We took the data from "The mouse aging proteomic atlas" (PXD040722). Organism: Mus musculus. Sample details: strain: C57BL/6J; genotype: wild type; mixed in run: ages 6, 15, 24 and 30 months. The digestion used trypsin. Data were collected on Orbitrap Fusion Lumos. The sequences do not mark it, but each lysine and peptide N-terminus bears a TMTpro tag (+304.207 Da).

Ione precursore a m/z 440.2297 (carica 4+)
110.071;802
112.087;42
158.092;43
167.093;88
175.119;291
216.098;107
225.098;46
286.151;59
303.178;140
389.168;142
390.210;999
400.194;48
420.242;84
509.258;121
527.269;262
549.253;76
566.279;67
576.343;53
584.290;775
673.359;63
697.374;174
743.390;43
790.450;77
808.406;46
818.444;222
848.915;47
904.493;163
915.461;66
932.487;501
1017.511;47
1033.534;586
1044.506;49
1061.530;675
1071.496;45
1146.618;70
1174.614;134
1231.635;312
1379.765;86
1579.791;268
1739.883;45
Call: DRNQNELGHSQR (0.99)
Modified residues: only the fixed ones | Theoretical neutral mass: 1756.8889 Da | Precursor error: +0.4 ppm | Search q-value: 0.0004 | Species: Mus musculus | Observed mass: 1756.890 Da | Order not fixed by the main ion series: N3-Q4
Marked peaks:
110.071;802 Imm-H
112.087;42 Imm-R-NH3
158.092;43 y1-NH3+
167.093;88 unknown
175.119;291 y1+
216.098;107 internal-SQ
225.098;46 internal-HS
286.151;59 y2-NH3+
303.178;140 y2+
389.168;142 unknown
390.210;999 y3+
400.194;48 unknown
420.242;84 b1+
509.258;121 y4-H2O+
527.269;262 y4+
549.253;76 unknown
566.279;67 y5-H2O+
576.343;53 b2+
584.290;775 y5+
673.359;63 b3-NH3+
697.374;174 y6+
743.390;43 unknown
790.450;77 a4+
808.406;46 y7-H2O+
818.444;222 b4+
848.915;47 unknown
904.493;163 a5+
915.461;66 b5-NH3+
932.487;501 b5+
1017.511;47 unknown
1033.534;586 a6+
1044.506;49 b6-NH3+
1061.530;675 b6+
1071.496;45 unknown
1146.618;70 a7+
1174.614;134 b7+
1231.635;312 b8+
1379.765;86 unknown
1579.791;268 unknown
1739.883;45 unknown